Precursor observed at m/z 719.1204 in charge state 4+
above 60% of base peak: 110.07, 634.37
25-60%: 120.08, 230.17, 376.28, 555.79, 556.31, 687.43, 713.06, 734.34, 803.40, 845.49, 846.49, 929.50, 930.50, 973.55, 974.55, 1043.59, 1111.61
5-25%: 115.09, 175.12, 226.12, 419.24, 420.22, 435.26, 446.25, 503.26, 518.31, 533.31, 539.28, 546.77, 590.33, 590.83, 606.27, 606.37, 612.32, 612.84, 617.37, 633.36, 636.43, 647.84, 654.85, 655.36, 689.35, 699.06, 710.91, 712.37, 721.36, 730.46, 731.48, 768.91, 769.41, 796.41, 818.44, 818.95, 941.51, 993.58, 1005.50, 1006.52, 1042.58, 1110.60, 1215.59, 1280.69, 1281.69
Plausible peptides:
  [TMT6plex]-GHN[Deamidated]GWVTQIATTPQFPDM[Oxidation]ILSASR | leaning
  [TMT6plex]-GHN[Deamidated]GWVTQIATTPQFP[Oxidation]DMILSASR | doubtful
The site of the modification is ambiguous.
Marked peaks for the first candidate: {"imm(H)": 110.07, "imm(F)": 120.08, "y1": 175.12, "intact tag": 230.17, "y4": 420.22, "y9^2+": 503.26, "y5": 533.31, "b3": 539.28, "b8-H2O^2+": 546.77, "b8^2+": 555.79, "b9^2+": 612.32, "b10^2+": 647.84, "y12^2+": 689.35, "y9-CH4SO": 941.51, "y9": 1005.50}

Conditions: Sample: Rattus norvegicus. Recorded for this sample: material: adenohypophysis; multiplexed conditions: negative control and GnRH (gonadorelin) treated. Digestion was done with trypsin. Instrument used: Q Exactive HF. Fragmentation used: HCD.